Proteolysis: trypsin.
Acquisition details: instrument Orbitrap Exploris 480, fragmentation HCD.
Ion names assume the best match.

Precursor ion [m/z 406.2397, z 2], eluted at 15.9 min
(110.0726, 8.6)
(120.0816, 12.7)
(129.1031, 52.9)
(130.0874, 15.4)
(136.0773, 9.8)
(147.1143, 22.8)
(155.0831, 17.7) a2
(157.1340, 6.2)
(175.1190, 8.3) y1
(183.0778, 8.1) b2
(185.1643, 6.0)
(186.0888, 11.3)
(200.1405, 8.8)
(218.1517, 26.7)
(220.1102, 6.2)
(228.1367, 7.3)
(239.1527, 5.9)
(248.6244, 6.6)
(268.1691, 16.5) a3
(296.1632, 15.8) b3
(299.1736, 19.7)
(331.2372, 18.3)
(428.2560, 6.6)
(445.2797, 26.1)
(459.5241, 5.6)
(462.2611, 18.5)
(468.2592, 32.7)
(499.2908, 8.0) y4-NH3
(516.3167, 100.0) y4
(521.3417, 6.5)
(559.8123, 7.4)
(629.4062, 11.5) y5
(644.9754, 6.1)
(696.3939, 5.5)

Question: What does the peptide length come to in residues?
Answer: Peptide length = 7 residues.

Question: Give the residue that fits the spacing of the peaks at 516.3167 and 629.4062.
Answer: For a gap of 113.0895, the match is leucine or isoleucine (L/I), with residue mass 113.0841.

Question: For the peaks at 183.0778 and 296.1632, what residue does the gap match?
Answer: Gap 113.0854: leucine or isoleucine (L/I), residue mass 113.0841.

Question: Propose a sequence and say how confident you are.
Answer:
- [-17.0265]-QALLEVR [0.85]

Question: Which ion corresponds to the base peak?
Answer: m/z 516.3167 = y4; the last 4 residues (LEVR), charge 1+.